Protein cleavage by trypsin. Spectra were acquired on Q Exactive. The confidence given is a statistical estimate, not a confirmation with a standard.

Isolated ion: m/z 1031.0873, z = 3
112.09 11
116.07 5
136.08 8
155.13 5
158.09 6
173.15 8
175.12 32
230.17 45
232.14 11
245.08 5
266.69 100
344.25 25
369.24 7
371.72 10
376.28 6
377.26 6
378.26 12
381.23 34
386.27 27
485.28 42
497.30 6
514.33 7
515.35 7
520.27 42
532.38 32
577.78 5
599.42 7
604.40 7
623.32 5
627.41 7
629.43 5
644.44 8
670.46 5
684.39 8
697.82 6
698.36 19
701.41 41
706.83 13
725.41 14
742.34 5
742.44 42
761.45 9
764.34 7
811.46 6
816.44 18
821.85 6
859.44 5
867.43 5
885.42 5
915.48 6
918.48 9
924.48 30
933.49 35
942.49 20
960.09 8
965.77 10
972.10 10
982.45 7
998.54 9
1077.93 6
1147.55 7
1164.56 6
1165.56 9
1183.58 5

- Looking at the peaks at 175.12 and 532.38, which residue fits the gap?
  The residue matching the gap of 357.26 is lysine (K) with a TMT 6/10/11-plex tag, residue mass 357.26.

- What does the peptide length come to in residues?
  20 residues long.

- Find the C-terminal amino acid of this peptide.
  Arginine [R].

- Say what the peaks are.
  175.12 = y1 +R, 532.38 = y2 +K[+229.1629], 266.69 = y2^2+, 761.45 = y4 +ND, 381.23 = y4^2+, 520.27 = y6^2+ +YD, 577.78 = y7^2+ +D, 706.83 = y9^2+ +EE, 764.34 = y10^2+ +D, 821.85 = y11^2+ +D, 386.27 = b1 +[+229.1629]-R, 514.33 = b2 +Q, 627.41 = b3 +I, 742.44 = b4 +D, 371.72 = b4^2+, 158.09 = y1-NH3, 515.35 = y2-NH3, 859.44 = y5-NH3, 697.82 = y9-H2O^2+, 497.30 = b2-NH3, 725.41 = b4-NH3, 811.46 = b5-H3PO4, 599.42 = a3, 245.08 = internal ED, 112.09 = immonium R-NH3, 136.08 = immonium Y, 230.17 = cleaved tag

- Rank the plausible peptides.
  [+229.1629]-RQIDS[+79.9663]S[+79.9663]EEDDDEEDYDNDK[+229.1629]R
Probability correct: 0.99

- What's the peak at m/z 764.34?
  Peak m/z 764.34 -> y10^2+: the last 10 residues (DEEDYDNDKR), charge 2+.